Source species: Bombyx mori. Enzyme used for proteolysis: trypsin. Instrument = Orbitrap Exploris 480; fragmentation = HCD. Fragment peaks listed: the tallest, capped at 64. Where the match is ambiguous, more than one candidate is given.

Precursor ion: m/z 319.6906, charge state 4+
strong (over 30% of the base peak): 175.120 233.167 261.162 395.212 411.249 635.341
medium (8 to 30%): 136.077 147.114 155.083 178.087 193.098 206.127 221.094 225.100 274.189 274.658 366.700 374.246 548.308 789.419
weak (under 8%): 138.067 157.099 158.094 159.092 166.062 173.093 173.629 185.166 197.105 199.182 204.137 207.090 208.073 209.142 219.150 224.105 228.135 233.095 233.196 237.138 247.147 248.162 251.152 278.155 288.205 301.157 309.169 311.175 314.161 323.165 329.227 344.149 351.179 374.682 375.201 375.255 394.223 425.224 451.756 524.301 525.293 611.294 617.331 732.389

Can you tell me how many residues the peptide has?
11 residues long.

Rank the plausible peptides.
IFILGPSHHVR (99%)

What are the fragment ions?
175.12: y1
274.19: y2
411.25: y3
206.13: y3(2+)
548.31: y4
274.66: y4(2+)
635.34: y5
732.39: y6
366.70: y6(2+)
789.42: y7
395.21: y7(2+)
451.76: y8(2+)
261.16: b2
374.25: b3
158.09: y1-17
394.22: y3-17
617.33: y5-18
309.17: y5-18(2+)
233.17: a2
155.08: int. GP
197.11: int. SH-28
207.09: int. SH-18
209.14: int. HV-28
225.10: int. SH
237.14: int. HV

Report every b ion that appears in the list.
b2 and b3.